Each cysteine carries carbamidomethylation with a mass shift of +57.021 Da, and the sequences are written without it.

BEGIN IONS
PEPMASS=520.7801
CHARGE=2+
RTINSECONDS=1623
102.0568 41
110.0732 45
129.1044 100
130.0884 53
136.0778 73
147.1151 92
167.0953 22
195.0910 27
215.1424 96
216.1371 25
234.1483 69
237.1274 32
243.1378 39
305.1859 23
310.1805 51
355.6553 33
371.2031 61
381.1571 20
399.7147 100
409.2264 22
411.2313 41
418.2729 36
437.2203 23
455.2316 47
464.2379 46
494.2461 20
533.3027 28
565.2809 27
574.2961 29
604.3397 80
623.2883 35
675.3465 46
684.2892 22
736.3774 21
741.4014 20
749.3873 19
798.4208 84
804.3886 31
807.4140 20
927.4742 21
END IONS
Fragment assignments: 102.06 immonium E | 110.07 immonium H | 129.10 y1-H2O | 130.09 y1-NH3 | 147.12 y1 | 167.10 int(GH-CO) | 195.09 int(GH) | 215.14 a2 | 216.14 y2-H2O | 234.15 y2 | 243.14 b2 | 305.19 y3 | 371.20 y7 2+ | 381.16 int(GHAD) | 399.71 y8 2+ | 409.23 a4 | 418.27 y4 | 437.22 b4 | 455.23 y9-H2O 2+ | 464.24 y9 2+ | 533.30 y5 | 604.34 y6 | 623.29 b6 | 736.38 b7 | 741.40 y7 | 798.42 y8 | 807.41 b8 | 927.47 y9
Leading candidate: LEGHADLASK
Est. probability: 0.99
PTMs: none | Formula: C44H73N13O16 | Calculated monoisotopic mass: 1039.5298 Da | Mass error: +15.2 ppm | Bond coverage: 9 of 9 | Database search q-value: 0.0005

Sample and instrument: The sample: material: bacterial cells; medium: meat simulation medium; time: exponential growth phase. Proteins were proteolysed with trypsin. For these measurements the instrument was Q Exactive HF-X and fragmentation was done by HCD.